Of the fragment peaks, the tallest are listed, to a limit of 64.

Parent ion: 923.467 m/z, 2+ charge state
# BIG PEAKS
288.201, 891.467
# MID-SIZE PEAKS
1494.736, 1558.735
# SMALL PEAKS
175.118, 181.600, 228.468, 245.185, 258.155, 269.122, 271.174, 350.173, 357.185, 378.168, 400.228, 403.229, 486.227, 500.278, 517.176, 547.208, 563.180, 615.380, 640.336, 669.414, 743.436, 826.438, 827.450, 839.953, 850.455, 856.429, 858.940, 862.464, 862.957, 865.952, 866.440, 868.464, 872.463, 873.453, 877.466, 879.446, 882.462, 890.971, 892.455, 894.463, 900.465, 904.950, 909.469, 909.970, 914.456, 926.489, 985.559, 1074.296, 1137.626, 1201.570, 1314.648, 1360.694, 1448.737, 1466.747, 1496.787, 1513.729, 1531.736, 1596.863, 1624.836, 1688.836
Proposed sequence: ERAEIS(fo)M(ox)LEGAVLDIR - 85%
Formula: C77H132N22O28S; Matched intensity: 63%; Cleavages seen: 9 of 15; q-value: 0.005; Protein: Glutathione S-transferase class-mu 26 kDa isozyme (P08515); Observed mass: 1844.919 Da; Order not shown by the fragments: R2-A3, I5-M7, L8-E9, G10-A11, V12-L13
Matched peaks: 175.12 -> y1+, 288.20 -> y2+, 403.23 -> y3+, 615.38 -> y5+, 743.44 -> y7+, 985.56 -> y9+, 1360.69 -> y12+, 858.94 -> y15++, 357.19 -> b3+, 486.23 -> b4+, 1558.74 -> b14+, 271.17 -> y2-NH3+, 1496.79 -> y14-CH4SO+, 269.12 -> b2-NH3+, 1494.74 -> b14-CH4SO+, 258.16 -> a2+, 891.47 -> precursor-CH4SO++, 914.46 -> precursor-H2O++

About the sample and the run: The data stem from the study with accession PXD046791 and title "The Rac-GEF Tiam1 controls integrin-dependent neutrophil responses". Sample organism: Mus musculus. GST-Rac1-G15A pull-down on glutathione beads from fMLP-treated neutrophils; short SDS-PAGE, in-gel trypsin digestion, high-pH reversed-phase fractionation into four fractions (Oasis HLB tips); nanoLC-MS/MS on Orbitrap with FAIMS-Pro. Experimental condition: material: neutrophils; treatment: fMLP; bait GST-Rac1-G15A; extract: GST-Rac1-G15A pull-down, high-pH reversed-phase fractions. Enzymatic digestion was performed using trypsin. The spectra come from Orbitrap Fusion Lumos, and fragmentation was by HCD.